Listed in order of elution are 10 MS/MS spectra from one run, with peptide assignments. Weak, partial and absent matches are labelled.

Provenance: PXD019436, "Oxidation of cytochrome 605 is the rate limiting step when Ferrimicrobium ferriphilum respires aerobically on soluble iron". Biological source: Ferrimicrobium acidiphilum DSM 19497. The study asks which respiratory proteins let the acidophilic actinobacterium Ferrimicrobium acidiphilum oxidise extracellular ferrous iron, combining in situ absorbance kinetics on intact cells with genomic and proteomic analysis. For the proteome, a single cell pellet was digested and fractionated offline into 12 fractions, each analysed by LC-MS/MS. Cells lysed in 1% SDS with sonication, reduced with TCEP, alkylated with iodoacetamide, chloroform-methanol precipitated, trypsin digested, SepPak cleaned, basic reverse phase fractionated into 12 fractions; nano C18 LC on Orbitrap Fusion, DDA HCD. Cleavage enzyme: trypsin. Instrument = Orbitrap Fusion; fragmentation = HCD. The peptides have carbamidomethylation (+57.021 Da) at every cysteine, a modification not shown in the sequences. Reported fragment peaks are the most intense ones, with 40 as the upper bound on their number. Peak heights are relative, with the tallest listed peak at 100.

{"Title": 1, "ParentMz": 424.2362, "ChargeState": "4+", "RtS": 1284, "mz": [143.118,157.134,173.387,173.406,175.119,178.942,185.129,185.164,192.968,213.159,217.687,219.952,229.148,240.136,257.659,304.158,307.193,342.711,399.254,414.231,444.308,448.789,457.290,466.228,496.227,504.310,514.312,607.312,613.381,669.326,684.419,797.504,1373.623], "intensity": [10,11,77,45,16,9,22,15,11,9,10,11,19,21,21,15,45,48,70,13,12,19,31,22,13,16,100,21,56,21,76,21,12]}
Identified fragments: 175.119: y1 +R, 457.290: y4 +PGK, 229.148: y4++, 514.312: y5 +G, 257.659: y5++, 613.381: y6 +V, 307.193: y6++, 684.419: y7 +A, 342.711: y7++, 797.504: y8 +L, 399.254: y8++, 448.789: y9++ +V, 669.326: b6, 240.136: b2-H2O, 466.228: b4-H2O, 157.134: internal LA-CO, 185.129: internal LA, 185.164: internal VL-CO, 213.159: internal VL
Proposed sequence: EKPQ(deam)QGQ(deam)VLAVGPGKR (low, 60%) or EKPQQ(deam)GQ(deam)VLAVGPGKR (very low, 20%) or EKPQ(deam)Q(deam)GQVLAVGPGKR (very low, 10%)

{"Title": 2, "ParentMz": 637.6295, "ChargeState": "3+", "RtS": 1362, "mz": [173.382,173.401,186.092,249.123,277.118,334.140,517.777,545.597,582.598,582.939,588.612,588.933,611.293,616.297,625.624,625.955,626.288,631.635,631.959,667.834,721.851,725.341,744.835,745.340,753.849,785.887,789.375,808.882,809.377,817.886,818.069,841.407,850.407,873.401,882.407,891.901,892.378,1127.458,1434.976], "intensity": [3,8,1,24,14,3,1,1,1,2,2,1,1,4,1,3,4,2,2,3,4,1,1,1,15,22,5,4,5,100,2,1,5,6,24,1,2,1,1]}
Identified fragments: 667.834: y10++, 725.341: y11++ +D, 753.849: y12++ +G, 789.375: y13++ +A, 817.886: y14++ +G, 882.407: y15++ +E, 277.118: b2 +FE, 334.140: b3 +G, 616.297: y5-NH3, 721.851: y12-CH4SO++, 745.340: y12-NH3++, 785.887: y14-CH4SO++, 808.882: y14-H2O++, 809.377: y14-NH3++, 850.407: y15-CH4SO++, 873.401: y15-H2O++, 249.123: a2, 631.959: parent-NH3+++
Proposed sequence: FEGAGDEEMRRPLM(ox)EK (moderate, 70%) or FEGAGDEEM(ox)RRPLMEK (very low, 20%)

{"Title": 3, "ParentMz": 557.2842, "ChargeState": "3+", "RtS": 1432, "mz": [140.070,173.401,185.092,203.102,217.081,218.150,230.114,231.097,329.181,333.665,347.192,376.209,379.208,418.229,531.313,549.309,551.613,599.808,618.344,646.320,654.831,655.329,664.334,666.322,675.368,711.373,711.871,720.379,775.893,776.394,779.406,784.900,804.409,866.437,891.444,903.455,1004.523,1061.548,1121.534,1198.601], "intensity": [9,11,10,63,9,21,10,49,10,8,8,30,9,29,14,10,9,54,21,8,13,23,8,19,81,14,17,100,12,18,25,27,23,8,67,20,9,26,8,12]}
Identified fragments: 218.150: y2 +AK, 347.192: y3 +Q(deam), 418.229: y4 +A, 531.313: y5 +L, 618.344: y6 +S, 675.368: y7 +G, 804.409: y8 +E, 891.444: y9 +S, 1004.523: y10 +I, 1061.548: y11 +G, 1198.601: y12 +H, 599.808: y12++, 720.379: y14++ +IQ, 784.900: y15++ +Q(deam), 231.097: b2 +TQ(deam), 666.322: b6, 333.665: b6++, 779.406: b7 +I, 866.437: b8 +S, 329.181: y7-H2O++, 654.831: y13-H2O++, 655.329: y13-NH3++, 711.373: y14-H2O++, 711.871: y14-NH3++, 775.893: y15-H2O++, 776.394: y15-NH3++, 1121.534: b11-H2O, 203.102: a2, 551.613: parent-NH3+++, 217.081: internal SE, 379.208: internal IQH
Proposed sequence: TQ(deam)IQHGISEGSLAQ(deam)AK (very high, 99%)
Modified residues: deamidation on Q2 and deamidation on Q14; Mass error: -0.7 ppm; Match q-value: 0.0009

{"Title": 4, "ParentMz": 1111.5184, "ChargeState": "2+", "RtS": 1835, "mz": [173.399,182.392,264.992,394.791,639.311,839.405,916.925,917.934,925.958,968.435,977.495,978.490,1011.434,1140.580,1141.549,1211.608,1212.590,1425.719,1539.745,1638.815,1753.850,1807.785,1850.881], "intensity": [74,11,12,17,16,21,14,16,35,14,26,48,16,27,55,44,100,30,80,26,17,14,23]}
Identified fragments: 978.490: y9, 1141.549: y10 +Y, 1212.590: y11 +A, 1425.719: y13 +NV, 1539.745: y14 +N, 1638.815: y15 +V, 1753.850: y16 +D, 1850.881: y17 +P, 925.958: y17++, 916.925: y17-H2O++, 639.311: internal PDVNNV
Proposed sequence: ADANPDVNNVAYTTTSNQ(deam)LGR (low, 40%) or ADANPDVNNVAYTTTSN(deam)QLGR (low, 40%)

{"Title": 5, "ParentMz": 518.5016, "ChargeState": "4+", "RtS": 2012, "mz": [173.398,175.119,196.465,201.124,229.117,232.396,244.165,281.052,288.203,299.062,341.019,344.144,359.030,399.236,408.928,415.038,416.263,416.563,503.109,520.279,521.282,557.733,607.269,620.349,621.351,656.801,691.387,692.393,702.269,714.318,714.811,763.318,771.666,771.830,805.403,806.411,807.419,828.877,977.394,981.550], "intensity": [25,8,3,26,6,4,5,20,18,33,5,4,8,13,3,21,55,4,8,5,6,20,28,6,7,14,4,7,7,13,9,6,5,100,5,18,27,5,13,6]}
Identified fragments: 175.119: y1 +R, 288.203: y2 +L, 416.263: y3 +Q, 702.269: b6, 977.394: b8 +FQ, 557.733: b9++ +H, 607.269: b10++ +V, 656.801: b11++ +V, 714.318: b12++ +D, 771.830: b13++ +D, 399.236: y3-NH3, 763.318: b13-NH3++, 201.124: internal DI-CO, 229.117: internal DI, 344.144: internal DDI
Proposed sequence: GQ(deam)RDDEFQHVVDDIQLR (high, 85%)
Modified residues: deamidation on Q2; Mass error: +0.3 ppm; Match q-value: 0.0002

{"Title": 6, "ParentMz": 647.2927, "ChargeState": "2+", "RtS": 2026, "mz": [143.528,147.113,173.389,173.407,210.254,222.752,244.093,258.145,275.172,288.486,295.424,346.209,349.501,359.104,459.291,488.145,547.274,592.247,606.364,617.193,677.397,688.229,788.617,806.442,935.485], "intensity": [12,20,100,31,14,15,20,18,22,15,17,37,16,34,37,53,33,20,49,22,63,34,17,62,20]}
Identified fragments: 147.113: y1 +K, 275.172: y2 +Q, 346.209: y3 +A, 459.291: y4 +L, 606.364: y5 +F, 677.397: y6 +A, 806.442: y7 +E, 935.485: y8 +E, 359.104: b3 +CTN(-nh3), 488.145: b4 +E, 617.193: b5 +E, 688.229: b6 +A, 258.145: y2-NH3
Proposed sequence: CTN(-nh3)EEAFLAQK (moderate, 75%)

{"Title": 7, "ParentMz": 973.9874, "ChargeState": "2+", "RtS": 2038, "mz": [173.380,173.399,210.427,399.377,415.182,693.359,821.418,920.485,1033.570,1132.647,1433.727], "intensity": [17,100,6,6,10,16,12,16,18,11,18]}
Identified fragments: 693.359: y6, 821.418: y7 +Q, 920.485: y8 +V, 1033.570: y9 +L, 1132.647: y10 +V, 1433.727: y13 +DGE, 415.182: b4
Proposed sequence: VAEDVDGEVLVQGNQ(deam)VFK (low, 45%) or VAEDVDGEVLVQGN(deam)QVFK (low, 40%)

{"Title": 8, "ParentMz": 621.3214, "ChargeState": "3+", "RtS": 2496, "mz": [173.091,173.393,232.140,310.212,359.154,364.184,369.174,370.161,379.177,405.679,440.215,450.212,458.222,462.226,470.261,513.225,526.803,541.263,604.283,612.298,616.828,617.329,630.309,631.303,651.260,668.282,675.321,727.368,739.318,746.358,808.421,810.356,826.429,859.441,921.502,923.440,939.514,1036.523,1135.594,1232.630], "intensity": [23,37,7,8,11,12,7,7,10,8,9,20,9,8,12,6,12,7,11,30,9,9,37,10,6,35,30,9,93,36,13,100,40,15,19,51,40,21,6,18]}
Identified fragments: 232.140: y2 +GR, 379.177: y3 +M(ox), 450.212: y4 +A, 668.282: y5 +W(diox), 739.318: y6 +A, 370.161: y6++, 810.356: y7 +A, 405.679: y7++, 923.440: y8 +L, 462.226: y8++, 1036.523: y9 +L, 1135.594: y10 +V, 1232.630: y11 +P, 616.828: y11++, 173.091: b2 +TA, 359.154: b4 +AD, 458.222: b5 +V, 630.309: b7 +TA, 727.368: b8 +P, 826.429: b9 +V, 939.514: b10 +L, 604.283: y5-CH4SO, 651.260: y5-NH3, 675.321: y6-CH4SO, 746.358: y7-CH4SO, 859.441: y8-CH4SO, 440.215: b5-H2O, 541.263: b6-H2O, 612.298: b7-H2O, 808.421: b9-H2O, 921.502: b10-H2O, 310.212: internal PVL, 617.329: y11++ isotope
Proposed sequence: TAADVTAPVLLAAW(diox)AM(ox)GR (high, 90%)
Modified residues: dioxidation on W14 and oxidation on M16; Mass error: +1.1 ppm; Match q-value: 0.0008

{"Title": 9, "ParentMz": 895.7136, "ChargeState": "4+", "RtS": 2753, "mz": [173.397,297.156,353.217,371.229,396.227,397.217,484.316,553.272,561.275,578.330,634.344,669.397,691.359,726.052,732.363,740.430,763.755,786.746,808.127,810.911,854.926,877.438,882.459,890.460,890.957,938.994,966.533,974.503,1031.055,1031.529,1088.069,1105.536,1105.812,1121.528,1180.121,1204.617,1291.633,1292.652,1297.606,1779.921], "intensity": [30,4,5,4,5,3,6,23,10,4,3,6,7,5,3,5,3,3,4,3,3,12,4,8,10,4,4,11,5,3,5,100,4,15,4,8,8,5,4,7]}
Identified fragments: 634.344: y6, 691.359: y7 +G, 877.438: y8 +W, 1105.536: y10 +PM, 553.272: y10++, 1204.617: y11 +V, 1291.633: y12 +S, 371.229: b4, 484.316: b5 +L, 669.397: b7 +NA, 740.430: b8 +A, 854.926: b18++, 1779.921: b19 +A, 890.460: b19++, 938.994: b20++ +P, 974.503: b21++ +A, 1031.055: b22++ +L, 1088.069: b23++ +N, 353.217: b4-H2O, 890.957: parent-H2O++++, 396.227: internal PALN
Proposed sequence: AVSLLNAAAGN(deam)GIAHTM(ox)VAPALNLSVPMWGLSGTEK isolated at M+1 (high, 90%)
Modified residues: deamidation on N11 and oxidation on M17

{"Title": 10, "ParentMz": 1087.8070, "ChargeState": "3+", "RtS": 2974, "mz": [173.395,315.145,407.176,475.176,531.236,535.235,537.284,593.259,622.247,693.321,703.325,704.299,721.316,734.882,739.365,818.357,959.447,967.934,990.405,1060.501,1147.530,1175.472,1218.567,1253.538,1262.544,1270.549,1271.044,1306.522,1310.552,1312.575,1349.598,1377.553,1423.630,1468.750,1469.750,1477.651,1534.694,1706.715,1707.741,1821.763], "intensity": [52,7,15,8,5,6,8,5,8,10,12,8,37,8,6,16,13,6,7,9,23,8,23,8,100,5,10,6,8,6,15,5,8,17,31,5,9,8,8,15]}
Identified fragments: 537.284: y4, 739.365: y6 +MA, 959.447: y8 +GY, 1060.501: y9 +T, 1147.530: y10 +S, 1218.567: y11 +A, 315.145: b2 +WQ, 475.176: b3 +C, 622.247: b4 +F, 721.316: b5 +V, 1310.552: b11, 1423.630: b12 +L, 693.321: a5, 407.176: internal CFV, 535.235: internal QCFV
Proposed sequence: WQCFVPCGAGFLNGN(deam)GGAM(ox)ASTGYMAGFWK isolated at M+2 (low, 40%) or WQCFVPCGAGFLN(deam)GNGGAM(ox)ASTGYMAGFWK isolated at M+2 (very low, 30%) or WQCFVPCGAGFLNGNGGAM(ox)ASTGYMAGFWK isolated at M+3 (very low, 15%) or WQCFVP(ox)CGAGFLNGNGGAMASTGYMAGFWK isolated at M+3 (very low, 5%)